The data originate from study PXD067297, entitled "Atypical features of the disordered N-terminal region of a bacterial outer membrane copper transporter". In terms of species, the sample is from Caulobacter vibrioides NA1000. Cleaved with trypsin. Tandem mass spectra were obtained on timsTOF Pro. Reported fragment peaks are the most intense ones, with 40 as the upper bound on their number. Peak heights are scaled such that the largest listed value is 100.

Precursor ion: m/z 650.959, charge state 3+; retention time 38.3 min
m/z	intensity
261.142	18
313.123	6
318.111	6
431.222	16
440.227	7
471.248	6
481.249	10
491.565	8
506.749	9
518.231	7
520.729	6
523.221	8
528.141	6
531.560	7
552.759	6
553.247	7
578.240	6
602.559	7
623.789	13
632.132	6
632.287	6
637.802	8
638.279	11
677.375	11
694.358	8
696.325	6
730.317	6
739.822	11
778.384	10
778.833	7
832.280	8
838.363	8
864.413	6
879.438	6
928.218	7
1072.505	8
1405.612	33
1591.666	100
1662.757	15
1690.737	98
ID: SDHIKDGTDASFMADVIE - 0.45
Assigned peaks:
261.14	y(2)
318.11	internal-MAD
520.73	b(10)^2+
696.33	b(6)
730.32	b(14)-NH3^2+
1405.61	b(13)
1591.67	b(15)
1690.74	b(16)